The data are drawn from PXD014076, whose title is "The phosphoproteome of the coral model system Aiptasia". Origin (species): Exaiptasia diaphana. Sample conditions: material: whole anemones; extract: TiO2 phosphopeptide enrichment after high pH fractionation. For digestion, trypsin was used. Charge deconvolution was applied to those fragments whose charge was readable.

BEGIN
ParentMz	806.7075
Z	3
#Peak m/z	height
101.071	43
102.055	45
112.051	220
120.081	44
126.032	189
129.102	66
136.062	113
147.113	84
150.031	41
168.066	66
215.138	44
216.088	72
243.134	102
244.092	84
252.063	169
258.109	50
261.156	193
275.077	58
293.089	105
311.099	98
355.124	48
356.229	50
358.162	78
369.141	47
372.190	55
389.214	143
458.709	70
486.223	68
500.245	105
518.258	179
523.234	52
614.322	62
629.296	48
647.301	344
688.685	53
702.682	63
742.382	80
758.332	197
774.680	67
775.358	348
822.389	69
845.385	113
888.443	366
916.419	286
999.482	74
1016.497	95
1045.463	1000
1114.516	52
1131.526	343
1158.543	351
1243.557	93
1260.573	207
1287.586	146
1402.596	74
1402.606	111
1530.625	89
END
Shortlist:
- KQVEEQCAELEDQLQEEQNK - 99%
Modified residues: none
Elemental formula: C98H160N28O41S
Calculated mass: 2417.1016 Da
Observed mass: 2417.101 Da
Order not shown by the fragments: K1-V3
Fragment assignments: 1045.463 -> b9 | 888.443 -> y7 | 1158.543 -> b10 | 775.358 -> y6 | 647.301 -> y5 | 1131.526 -> y9 | 916.419 -> b8 | 1260.573 -> y10 | 758.332 -> y6-17 | 261.156 -> y2 | 518.258 -> y4 | 1287.586 -> b11 | 389.214 -> y3 | 845.385 -> b7 | 1402.606 -> b12 | 500.245 -> y4-18 | 243.134 -> internal-EL | 1016.497 -> y8 | 1243.557 -> y10-17 | 147.113 -> y1 | 244.092 -> internal-DQ | 742.382 -> b6 | 358.162 -> internal-VEE | 999.482 -> y8-17 | 458.709 -> b8(2+) | 822.389 -> b14(2+) | 486.223 -> internal-QVEE | 129.102 -> y1-18 | 614.322 -> b5 | 372.190 -> y3-17 | 523.234 -> b9(2+) | 258.109 -> internal-EQ | 356.229 -> b3 | 629.296 -> y5-18 | 102.055 -> immonium E | 215.138 -> internal-EL-28 | 101.071 -> immonium Q